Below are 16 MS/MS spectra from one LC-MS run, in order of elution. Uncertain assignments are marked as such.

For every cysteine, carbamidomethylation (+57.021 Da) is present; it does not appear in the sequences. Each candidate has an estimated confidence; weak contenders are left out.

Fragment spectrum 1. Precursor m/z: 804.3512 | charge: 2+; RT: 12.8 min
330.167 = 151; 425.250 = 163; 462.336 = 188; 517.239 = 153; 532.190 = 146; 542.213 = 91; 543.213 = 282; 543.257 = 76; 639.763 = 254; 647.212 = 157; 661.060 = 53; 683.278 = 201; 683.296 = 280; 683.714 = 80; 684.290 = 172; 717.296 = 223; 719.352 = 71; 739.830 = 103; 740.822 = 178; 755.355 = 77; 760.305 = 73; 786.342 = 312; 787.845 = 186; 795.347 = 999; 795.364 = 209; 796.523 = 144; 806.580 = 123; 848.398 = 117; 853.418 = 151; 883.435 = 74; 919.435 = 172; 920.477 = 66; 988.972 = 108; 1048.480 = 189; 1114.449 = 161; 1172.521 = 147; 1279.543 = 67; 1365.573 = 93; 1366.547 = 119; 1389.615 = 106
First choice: EISDDEAEEEKGEK, probability 99%
Interpreted peaks: 330.167 -> b3, 542.213 -> b5-H2O, 639.763 -> y11^2+, 683.278 -> y12^2+, 719.352 -> y6, 739.830 -> y13^2+, 760.305 -> b7, 795.347 -> precursor-H2O^2+, 848.398 -> y7, 919.435 -> y8, 1048.480 -> y9, 1365.573 -> y12

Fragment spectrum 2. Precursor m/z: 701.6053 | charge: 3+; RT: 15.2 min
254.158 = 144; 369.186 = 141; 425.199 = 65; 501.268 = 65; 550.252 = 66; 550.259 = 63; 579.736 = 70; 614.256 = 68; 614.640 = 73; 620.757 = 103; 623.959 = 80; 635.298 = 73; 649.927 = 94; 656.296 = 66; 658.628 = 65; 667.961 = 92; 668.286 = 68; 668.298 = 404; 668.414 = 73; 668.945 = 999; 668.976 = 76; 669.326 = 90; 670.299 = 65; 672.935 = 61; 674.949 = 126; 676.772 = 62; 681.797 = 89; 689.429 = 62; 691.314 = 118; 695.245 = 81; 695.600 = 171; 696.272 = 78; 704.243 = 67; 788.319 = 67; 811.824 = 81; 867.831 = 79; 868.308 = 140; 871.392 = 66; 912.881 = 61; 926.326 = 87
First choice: RPDPDS[+79.9663]DEDEDYERER, probability 55%; or RPDPDSDEDEDY[+79.9663]ERER, probability 5%; or another sequence or form, probability 40%
These differ only in where the modification sits.
Interpreted peaks (first sequence): 254.158 -> b2, 369.186 -> b3, 425.199 -> y6-H2O^2+, 620.757 -> y9^2+, 668.945 -> precursor-H3PO4^3+, 695.600 -> precursor-H2O^3+

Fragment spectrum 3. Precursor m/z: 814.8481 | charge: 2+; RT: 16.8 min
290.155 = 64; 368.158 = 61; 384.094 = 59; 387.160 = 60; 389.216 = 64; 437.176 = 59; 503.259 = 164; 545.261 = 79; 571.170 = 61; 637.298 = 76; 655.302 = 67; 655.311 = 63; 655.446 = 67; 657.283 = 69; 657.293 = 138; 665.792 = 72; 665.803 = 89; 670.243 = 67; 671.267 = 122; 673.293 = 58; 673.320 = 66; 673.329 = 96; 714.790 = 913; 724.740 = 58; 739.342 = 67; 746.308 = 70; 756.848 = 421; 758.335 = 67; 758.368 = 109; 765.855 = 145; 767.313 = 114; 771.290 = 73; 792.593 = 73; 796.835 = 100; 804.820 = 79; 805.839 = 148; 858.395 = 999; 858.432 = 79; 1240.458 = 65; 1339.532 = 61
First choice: TVSTS[+79.9663]SQPEENVDR, probability 55%; or TVSTSS[+79.9663]QPEENVDR, probability 25%; or TVST[+79.9663]SSQPEENVDR, probability 15%
These differ only in where the modification sits.
Source protein: Tyrosine-protein kinase ABL2 (ABL2, P42684)
Interpreted peaks (first sequence): 389.216 -> y3, 503.259 -> y4, 545.261 -> b6-H3PO4, 665.792 -> y12-H3PO4^2+, 671.267 -> y11^2+, 673.320 -> b7-H3PO4, 714.790 -> y12^2+, 765.855 -> precursor-H3PO4^2+, 771.290 -> b7, 805.839 -> precursor-H2O^2+, 858.395 -> y7, 1240.458 -> b11, 1339.532 -> b12

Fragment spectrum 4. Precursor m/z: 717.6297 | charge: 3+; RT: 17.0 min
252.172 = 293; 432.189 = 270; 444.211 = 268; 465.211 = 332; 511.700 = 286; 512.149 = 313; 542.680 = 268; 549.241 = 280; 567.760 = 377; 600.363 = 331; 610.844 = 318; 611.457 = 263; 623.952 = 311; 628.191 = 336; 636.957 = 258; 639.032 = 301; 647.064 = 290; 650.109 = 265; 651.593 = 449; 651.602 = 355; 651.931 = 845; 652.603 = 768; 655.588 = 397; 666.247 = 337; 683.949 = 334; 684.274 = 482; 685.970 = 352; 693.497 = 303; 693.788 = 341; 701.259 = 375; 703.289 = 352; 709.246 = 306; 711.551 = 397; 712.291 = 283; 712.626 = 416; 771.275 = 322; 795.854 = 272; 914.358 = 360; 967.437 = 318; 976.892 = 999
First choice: TPPHERPY[+79.9663]ACPVESCDR, probability 90%
Source protein: Early growth response protein 1 (EGR1, P18146)
Interpreted peaks: 511.700 -> y8^2+, 651.593 -> y15^3+, 651.931 -> y15^3+ iso1, 666.247 -> y5, 683.949 -> y16^3+, 693.788 -> b11^2+, 976.892 -> y15^2+

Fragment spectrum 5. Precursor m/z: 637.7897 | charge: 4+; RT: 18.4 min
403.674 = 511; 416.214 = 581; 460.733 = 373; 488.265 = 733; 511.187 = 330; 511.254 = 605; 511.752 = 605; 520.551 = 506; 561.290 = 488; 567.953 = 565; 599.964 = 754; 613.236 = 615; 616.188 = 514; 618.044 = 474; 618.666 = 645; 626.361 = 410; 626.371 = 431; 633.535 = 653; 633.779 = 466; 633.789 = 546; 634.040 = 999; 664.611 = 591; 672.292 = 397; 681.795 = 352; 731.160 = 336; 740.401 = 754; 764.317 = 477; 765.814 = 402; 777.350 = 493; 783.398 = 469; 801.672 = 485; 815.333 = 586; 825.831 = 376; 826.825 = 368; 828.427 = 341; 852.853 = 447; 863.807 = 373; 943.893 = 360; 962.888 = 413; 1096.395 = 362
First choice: RSEALPEHTPY[+79.9663]CEASNPRPEK, probability 90%
Source protein: Centrosomal protein of 170 kDa protein B (CEP170B, Q9Y4F5)
Interpreted peaks: 460.733 -> b8^2+, 511.254 -> b9^2+, 511.752 -> b9^2+ iso1, 626.361 -> y5, 633.535 -> precursor-NH3^4+, 633.789 -> precursor-NH3^4+ iso1, 634.040 -> precursor-NH3^4+ iso2, 664.611 -> y16^3+, 672.292 -> b11-H2O^2+, 740.401 -> y6, 764.317 -> y12^2+, 783.398 -> b7, 825.831 -> b13^2+

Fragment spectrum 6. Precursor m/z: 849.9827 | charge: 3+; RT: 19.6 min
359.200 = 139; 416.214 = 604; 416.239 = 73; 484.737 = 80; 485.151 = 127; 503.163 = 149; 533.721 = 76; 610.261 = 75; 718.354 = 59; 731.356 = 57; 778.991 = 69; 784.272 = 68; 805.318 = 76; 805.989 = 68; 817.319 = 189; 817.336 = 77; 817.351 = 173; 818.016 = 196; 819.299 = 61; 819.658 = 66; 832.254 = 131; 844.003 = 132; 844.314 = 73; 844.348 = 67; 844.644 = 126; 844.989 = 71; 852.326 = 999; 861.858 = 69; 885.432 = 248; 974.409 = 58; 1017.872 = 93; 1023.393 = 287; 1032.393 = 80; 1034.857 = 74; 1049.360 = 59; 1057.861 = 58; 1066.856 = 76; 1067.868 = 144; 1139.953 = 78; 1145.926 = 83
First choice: EEDEPEERS[+79.9663]GDET[+79.9663]PGSEVPGDK, probability 60%; or another sequence or form, probability 40%
Interpreted peaks: 416.214 -> y4, 484.737 -> y10-H3PO4^2+, 485.151 -> b4-H2O, 503.163 -> b4, 533.721 -> y10^2+, 731.356 -> y7, 817.319 -> precursor-H3PO4^3+, 832.254 -> b13^2+, 844.314 -> precursor-NH3^3+, 844.644 -> precursor-NH3^3+ iso1, 885.432 -> y9, 974.409 -> y18-H3PO4^2+, 1017.872 -> b18-H3PO4^2+, 1023.393 -> y18^2+, 1057.861 -> b18-H2O^2+, 1066.856 -> b18^2+

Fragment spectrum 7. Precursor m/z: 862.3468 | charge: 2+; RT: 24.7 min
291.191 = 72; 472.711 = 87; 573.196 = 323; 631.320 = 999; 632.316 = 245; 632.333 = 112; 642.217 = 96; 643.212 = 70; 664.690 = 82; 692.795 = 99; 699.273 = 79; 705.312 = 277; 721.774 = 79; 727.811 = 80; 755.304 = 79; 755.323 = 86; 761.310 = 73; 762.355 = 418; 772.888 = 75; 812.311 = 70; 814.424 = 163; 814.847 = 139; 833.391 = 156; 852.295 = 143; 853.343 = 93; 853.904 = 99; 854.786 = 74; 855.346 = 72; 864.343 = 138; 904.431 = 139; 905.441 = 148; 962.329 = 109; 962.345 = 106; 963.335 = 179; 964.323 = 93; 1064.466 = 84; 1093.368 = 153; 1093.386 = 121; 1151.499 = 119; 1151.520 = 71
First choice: DTLY[+79.9663]SCAAMPNSASR, probability 85%; or another sequence or form, probability 15%
Source protein: Dedicator of cytokinesis protein 11 (DOCK11, Q5JSL3)
Interpreted peaks: 573.196 -> b4, 631.320 -> y6, 642.217 -> b5-H2O, 762.355 -> y7, 833.391 -> y8, 853.343 -> precursor-H2O^2+, 904.431 -> y9, 905.441 -> y9 iso1, 962.329 -> b8, 1064.466 -> y10, 1093.368 -> b9, 1151.499 -> y11

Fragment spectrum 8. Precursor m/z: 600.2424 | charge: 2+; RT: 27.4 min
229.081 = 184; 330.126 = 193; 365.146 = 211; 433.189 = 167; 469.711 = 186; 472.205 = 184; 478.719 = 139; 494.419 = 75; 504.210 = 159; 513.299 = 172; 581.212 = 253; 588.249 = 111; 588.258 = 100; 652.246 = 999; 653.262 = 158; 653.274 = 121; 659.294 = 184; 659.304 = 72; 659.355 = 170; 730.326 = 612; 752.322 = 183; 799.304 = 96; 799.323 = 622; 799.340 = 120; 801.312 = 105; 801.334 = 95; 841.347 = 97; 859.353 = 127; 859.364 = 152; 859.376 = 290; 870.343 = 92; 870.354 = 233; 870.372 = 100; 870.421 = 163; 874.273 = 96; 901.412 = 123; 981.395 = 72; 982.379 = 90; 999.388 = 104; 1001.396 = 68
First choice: EAEAFAY[+79.9663]YR, probability 50%; or EAEAFAYY[+79.9663]R, probability 50%
These differ only in where the modification sits.
Source protein: MAX gene-associated protein (MGA, Q8IWI9)
Interpreted peaks (first sequence): 330.126 -> b3, 581.212 -> y3, 652.246 -> y4, 799.323 -> y5, 870.354 -> y6, 981.395 -> y7-H2O, 982.379 -> y7-NH3, 999.388 -> y7

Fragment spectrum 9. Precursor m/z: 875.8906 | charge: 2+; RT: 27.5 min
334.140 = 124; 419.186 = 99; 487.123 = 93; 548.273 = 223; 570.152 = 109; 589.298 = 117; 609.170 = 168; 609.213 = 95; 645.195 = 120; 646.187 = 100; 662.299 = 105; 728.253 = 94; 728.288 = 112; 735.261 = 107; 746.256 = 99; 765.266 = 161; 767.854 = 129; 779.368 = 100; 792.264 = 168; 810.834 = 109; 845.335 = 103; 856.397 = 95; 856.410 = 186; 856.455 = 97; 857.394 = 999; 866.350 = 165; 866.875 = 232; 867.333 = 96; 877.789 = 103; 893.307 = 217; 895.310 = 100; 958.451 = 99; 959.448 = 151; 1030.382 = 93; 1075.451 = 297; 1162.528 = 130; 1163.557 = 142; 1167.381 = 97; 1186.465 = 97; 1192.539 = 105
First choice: YLAEAQGTY[+79.9663]EELQR, probability 55%; or another sequence or form, probability 45%
Interpreted peaks: 548.273 -> b5, 866.875 -> precursor-H2O^2+, 1075.451 -> y8, 1186.465 -> y9-NH3

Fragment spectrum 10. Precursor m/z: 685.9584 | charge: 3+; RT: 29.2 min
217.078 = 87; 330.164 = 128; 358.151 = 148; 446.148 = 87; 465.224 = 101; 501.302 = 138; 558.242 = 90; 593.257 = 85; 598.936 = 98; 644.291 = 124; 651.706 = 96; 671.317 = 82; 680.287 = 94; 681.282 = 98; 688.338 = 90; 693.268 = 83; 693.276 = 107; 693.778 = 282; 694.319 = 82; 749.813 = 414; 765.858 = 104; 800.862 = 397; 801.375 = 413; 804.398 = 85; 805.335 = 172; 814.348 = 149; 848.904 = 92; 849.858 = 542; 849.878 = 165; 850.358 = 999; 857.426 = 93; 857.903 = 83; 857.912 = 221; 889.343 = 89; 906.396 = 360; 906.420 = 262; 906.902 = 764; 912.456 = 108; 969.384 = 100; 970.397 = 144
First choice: DELAELSEAES[+79.9663]EGDEKPK, probability 80%; or DELAELS[+79.9663]EAESEGDEKPK, probability 10%
These differ only in where the modification sits.
Source protein: Chromodomain-helicase-DNA-binding protein 9 (CHD9, Q3L8U1)
Interpreted peaks (first sequence): 217.078 -> a2, 330.164 -> a3, 501.302 -> y4, 558.242 -> b5, 644.291 -> y12-H3PO4^2+, 671.317 -> b6, 680.287 -> precursor-NH3^3+, 693.276 -> y12^2+, 749.813 -> y13^2+, 800.862 -> y15-H3PO4^2+, 805.335 -> y14-H2O^2+, 814.348 -> y14^2+, 849.858 -> y15^2+, 850.358 -> y15^2+ iso1, 857.426 -> y16-H3PO4^2+, 906.396 -> y16^2+, 906.902 -> y16^2+ iso1, 969.384 -> y8

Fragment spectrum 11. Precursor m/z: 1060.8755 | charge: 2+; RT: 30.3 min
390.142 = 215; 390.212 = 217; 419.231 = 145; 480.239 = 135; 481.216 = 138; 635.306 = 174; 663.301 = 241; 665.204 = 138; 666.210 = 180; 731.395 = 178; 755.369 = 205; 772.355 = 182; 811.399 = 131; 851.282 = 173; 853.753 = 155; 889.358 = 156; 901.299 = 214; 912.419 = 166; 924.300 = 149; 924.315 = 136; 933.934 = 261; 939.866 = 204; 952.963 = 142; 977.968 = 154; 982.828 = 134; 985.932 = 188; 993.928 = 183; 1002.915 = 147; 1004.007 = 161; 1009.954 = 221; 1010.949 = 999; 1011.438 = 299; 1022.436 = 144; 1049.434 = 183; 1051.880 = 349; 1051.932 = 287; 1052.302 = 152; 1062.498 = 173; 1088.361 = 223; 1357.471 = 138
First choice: FTAVEDQY[+79.9663]YCVDCY[+79.9663]K, probability 60%; or FTAVEDQYY[+79.9663]CVDCY[+79.9663]K, probability 35%
These differ only in where the modification sits.
Source protein: Four and a half LIM domains protein 1 (FHL1, Q13642)
Interpreted peaks (first sequence): 390.142 -> y2, 419.231 -> b4, 635.306 -> a6, 663.301 -> b6, 665.204 -> y4, 901.299 -> y12^2+, 924.300 -> y6, 1051.880 -> precursor-H2O^2+, 1357.471 -> b10

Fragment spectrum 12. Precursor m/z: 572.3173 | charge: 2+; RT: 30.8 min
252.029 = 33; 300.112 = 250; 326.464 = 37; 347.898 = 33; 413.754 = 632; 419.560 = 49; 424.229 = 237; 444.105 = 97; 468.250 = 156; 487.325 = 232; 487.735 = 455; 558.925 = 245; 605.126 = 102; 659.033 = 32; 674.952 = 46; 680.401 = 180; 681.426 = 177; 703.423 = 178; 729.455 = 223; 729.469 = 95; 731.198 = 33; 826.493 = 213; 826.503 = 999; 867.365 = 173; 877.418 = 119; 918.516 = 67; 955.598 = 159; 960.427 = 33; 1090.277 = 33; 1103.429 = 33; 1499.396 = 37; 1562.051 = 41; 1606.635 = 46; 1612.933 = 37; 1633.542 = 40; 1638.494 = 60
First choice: STEPELIQVK, probability 90%
Source protein: Neutral amino acid transporter B(0) (SLC1A5, Q15758)
Interpreted peaks: 413.754 -> y7^2+, 487.325 -> y4, 680.401 -> int PELIQV, 729.455 -> y6, 826.503 -> y7

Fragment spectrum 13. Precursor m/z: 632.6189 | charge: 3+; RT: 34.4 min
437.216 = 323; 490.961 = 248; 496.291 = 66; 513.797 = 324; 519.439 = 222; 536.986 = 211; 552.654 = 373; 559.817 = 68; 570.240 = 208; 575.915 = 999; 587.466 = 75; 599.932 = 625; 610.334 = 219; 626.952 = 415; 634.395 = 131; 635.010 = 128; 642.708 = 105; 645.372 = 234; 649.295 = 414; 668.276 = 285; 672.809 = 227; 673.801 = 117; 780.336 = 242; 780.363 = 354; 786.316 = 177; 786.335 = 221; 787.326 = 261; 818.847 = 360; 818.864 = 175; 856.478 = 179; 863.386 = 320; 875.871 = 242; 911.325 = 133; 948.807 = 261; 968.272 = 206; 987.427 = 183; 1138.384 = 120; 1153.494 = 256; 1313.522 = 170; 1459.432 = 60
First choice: VAHEDPMY[+79.9663]DIIRDNK, probability 90%
Source protein: Retinitis pigmentosa 9 protein (RP9, Q8TA86)
Interpreted peaks: 437.216 -> b4, 575.915 -> y13^3+, 626.952 -> precursor-NH3^3+, 645.372 -> y5, 649.295 -> b6, 672.809 -> y10^2+, 780.336 -> b7, 786.335 -> y12-NH3^2+, 1138.384 -> b9

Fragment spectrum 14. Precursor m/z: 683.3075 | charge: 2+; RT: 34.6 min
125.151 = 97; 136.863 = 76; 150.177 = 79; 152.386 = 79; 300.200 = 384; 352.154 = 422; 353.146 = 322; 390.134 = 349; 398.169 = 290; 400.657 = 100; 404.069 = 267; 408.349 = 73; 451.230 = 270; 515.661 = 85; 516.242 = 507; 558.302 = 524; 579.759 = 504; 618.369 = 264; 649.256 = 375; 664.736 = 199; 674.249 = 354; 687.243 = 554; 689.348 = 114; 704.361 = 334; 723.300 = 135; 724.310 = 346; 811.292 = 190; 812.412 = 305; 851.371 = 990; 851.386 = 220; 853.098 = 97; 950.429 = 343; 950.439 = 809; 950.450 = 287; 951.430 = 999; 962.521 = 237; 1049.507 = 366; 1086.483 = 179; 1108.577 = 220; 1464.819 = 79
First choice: DGGSVVGASVFY[+79.9663]K, probability 90%
Source protein: C-Jun-amino-terminal kinase-interacting protein 4 (SPAG9, O60271)
Interpreted peaks: 398.169 -> b5-H2O, 516.242 -> y9-H2O^2+, 723.300 -> y5, 851.371 -> y7, 950.439 -> y8, 1049.507 -> y9

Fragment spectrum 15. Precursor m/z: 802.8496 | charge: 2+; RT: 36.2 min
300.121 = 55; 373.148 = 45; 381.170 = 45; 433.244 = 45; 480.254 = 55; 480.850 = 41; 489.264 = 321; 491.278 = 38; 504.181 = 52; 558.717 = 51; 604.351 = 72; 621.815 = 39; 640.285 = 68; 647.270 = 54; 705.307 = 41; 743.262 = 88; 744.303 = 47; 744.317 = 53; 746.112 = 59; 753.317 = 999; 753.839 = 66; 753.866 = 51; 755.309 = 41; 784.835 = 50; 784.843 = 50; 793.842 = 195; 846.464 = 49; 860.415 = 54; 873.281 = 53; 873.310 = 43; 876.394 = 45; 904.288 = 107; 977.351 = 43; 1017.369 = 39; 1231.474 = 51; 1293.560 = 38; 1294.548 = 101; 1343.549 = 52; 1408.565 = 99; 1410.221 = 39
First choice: VPDSTY[+79.9663]EMIGGLDK, probability 85%; or another sequence or form, probability 15%
Source protein: 26S proteasome regulatory subunit 8 (PSMC5, P62195)
Interpreted peaks: 381.170 -> b4-H2O, 489.264 -> y5, 647.270 -> y11^2+, 743.262 -> b6, 744.303 -> y13-H2O^2+, 753.317 -> y13^2+, 753.866 -> precursor-H3PO4^2+, 793.842 -> precursor-H2O^2+, 1293.560 -> y11, 1343.549 -> b12, 1408.565 -> y12

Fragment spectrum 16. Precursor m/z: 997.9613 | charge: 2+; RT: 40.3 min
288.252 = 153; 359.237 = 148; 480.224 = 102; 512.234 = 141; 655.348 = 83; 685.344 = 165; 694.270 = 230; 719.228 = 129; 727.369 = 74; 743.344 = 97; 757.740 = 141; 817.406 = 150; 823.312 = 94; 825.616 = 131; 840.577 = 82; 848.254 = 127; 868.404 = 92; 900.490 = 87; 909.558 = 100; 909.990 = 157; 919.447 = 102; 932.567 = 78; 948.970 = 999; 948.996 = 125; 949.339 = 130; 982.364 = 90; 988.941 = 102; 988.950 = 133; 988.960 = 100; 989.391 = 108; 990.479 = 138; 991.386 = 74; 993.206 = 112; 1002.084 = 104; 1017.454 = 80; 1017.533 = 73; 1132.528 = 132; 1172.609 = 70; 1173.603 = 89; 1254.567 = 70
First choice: AAGGNS[+79.9663]REPS[+79.9663]PLPELALR, probability 60%; or another sequence or form, probability 40%
Interpreted peaks: 359.237 -> y3, 694.270 -> b7, 823.312 -> b8, 948.970 -> precursor-H3PO4^2+, 988.950 -> precursor-H2O^2+, 989.391 -> b10-H3PO4, 1172.609 -> y10, 1173.603 -> y10 iso1

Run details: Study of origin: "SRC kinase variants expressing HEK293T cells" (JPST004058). Species sampled: Homo sapiens. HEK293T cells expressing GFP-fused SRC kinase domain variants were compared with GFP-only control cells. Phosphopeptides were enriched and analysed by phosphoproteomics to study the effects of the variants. Lysate digested with EasyPep Mini kit; phosphopeptides enriched with High-Select TiO2 kit; LC-MS/MS. Recorded for this sample: strain: HEK293T; material: cell lysate; extract: TiO2 phosphopeptide enrichment. Enzymatic digestion was performed using trypsin.